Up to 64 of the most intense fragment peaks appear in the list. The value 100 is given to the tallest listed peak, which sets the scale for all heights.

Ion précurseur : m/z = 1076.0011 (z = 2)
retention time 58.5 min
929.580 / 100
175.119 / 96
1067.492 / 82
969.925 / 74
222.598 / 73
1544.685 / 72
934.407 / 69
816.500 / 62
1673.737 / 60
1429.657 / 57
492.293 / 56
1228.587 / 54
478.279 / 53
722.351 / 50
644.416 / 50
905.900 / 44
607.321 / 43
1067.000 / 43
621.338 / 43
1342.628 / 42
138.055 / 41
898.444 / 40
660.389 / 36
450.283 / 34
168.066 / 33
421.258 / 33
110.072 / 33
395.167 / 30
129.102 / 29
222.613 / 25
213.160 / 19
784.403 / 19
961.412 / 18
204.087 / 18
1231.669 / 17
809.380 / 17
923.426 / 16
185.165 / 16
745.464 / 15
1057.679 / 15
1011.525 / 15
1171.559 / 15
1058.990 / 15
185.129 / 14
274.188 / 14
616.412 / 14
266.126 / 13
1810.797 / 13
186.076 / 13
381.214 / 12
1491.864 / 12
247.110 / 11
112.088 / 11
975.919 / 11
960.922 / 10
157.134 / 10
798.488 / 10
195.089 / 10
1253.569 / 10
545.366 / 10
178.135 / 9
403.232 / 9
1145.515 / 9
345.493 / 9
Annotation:
175.12	y(1)
274.19	y(2)
421.26	y(3)
492.29	y(4)
621.34	y(5)
784.40	y(6)
898.44	y(7)
1011.53	y(8)
1171.56	y(9)
1228.59	y(10)
1342.63	y(11)
1429.66	y(12)
1544.69	y(13)
1673.74	y(14)
1810.80	y(15)
905.90	y(15)^2+
934.41	y(16)^2+
969.93	y(17)^2+
213.16	b(2)
478.28	b(5)
607.32	b(6)
722.35	b(7)
809.38	b(8)
923.43	b(9)
1253.57	b(12)
960.92	y(17)-18^2+
961.41	y(17)-17^2+
185.17	a(2)
450.28	a(5)
1067.00	parent-18^2+
1067.49	parent-17^2+
195.09	internal GH
266.13	internal AGH
395.17	internal AGHE
110.07	immonium H
112.09	immonium R-17
Candidates, best first:
- LVAGHEDSNGC[+57.0215]INYEAFVR (confidence 99%)
PTMs: carbamidomethylation on C11; Formula: C92H139N27O31S; Calculated mass: 2149.9851 Da; Backbone bonds with an ion: 17 of 18; Protein: Myosin light polypeptide 6 (MYL6, P60660); Position in protein: 128-146; Stretches of unproven order: L1-V2

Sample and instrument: Species of origin: Homo sapiens. Sample conditions: material: kidney tissue; method: LC-MS/MS, Q Exactive HF. Method used for fragmentation: HCD.